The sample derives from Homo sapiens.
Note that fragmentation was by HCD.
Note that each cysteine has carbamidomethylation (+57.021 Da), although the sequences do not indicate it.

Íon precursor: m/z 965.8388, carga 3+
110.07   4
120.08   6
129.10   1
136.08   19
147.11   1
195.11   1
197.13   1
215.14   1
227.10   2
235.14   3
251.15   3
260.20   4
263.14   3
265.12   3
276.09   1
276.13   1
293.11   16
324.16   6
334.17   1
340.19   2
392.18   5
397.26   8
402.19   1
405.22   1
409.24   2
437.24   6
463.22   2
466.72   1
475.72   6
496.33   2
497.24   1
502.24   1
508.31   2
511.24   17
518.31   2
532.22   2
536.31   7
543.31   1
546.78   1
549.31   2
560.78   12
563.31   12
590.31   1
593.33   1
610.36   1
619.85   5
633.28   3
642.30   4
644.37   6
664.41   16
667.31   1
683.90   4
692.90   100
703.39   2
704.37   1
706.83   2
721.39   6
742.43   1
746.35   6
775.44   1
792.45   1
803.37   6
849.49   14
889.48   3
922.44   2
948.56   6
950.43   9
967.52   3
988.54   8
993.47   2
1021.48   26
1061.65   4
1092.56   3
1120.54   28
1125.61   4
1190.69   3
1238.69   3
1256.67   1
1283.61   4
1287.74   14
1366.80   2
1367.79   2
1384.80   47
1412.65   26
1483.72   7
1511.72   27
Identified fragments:
110.07 → imm. H
120.08 → imm. F
129.10 → y1-H2O
136.08 → imm. Y
147.11 → y1
195.11 → internal PP
197.13 → internal VP
215.14 → internal TI
227.10 → internal PE
235.14 → internal VY-CO
251.15 → internal HL
260.20 → y2
263.14 → internal VY
265.12 → internal YE-CO
276.13 → internal GFA
293.11 → internal YE
324.16 → internal PPE
334.17 → internal AVY
340.19 → internal PEL
392.18 → internal VYE
397.26 → y3
402.19 → b7 2+
405.22 → internal PAVH
437.24 → internal PPEL
463.22 → internal AVYE
466.72 → b8-H2O 2+
475.72 → b8 2+
496.33 → y4
502.24 → b9-H2O 2+
511.24 → b9 2+
518.31 → internal PAVHL
532.22 → b4
536.31 → internal PPELV
560.78 → b10 2+
593.33 → internal PPELVG
642.30 → b11 2+
644.37 → y12 2+
664.41 → y6
683.90 → y13-H2O 2+
692.90 → y13 2+
706.83 → b12 2+
742.43 → y14 2+
746.35 → b6
775.44 → y7-NH3
803.37 → b7
849.49 → y8
922.44 → a8
948.56 → y9
950.43 → b8
993.47 → a9
1021.48 → b9
1061.65 → y10
1120.54 → b10
1190.69 → y11
1283.61 → b11
1287.74 → y12
1384.80 → y13
1412.65 → b12
1483.72 → a13
1511.72 → b13
Ranking:
1) RDMETIGFAVYEVPPELVGQPAVHLK [almost certain]
Mods: none; Formula: C132H207N33O38S; Calculated monoisotopic mass: 2894.5001 Da; Precursor mass error: -1.9 ppm; Matched intensity: 88%; Bonds covered: 19 of 25; Species: Homo sapiens; Neutral mass: 2894.495 Da; Residues whose order the peaks leave open: R1-E4, T5-I6, G19-Q20, P21-A22